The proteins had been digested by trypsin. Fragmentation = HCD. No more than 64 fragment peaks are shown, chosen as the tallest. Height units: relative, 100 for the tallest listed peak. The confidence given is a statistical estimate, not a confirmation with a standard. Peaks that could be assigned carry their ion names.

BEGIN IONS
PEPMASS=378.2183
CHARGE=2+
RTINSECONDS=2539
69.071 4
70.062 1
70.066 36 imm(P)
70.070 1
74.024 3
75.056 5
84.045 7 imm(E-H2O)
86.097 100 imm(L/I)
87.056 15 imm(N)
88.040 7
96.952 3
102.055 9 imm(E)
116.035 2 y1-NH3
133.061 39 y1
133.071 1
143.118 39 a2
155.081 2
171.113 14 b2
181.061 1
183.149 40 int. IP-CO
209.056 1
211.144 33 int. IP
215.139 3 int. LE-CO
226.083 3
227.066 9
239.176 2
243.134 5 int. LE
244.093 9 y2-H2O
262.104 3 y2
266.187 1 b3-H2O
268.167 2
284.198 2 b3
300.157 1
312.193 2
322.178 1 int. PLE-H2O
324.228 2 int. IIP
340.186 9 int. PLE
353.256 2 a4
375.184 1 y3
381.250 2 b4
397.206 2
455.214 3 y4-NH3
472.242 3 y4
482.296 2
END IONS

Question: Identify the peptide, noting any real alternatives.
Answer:
#1 GIIPLEN (confidence 0.98)

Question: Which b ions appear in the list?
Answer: b2, b3 and b4.

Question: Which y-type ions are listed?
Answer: y1, y2, y3 and y4.

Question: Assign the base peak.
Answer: It is imm(L/I) at m/z 86.097: the immonium ion of leucine or isoleucine.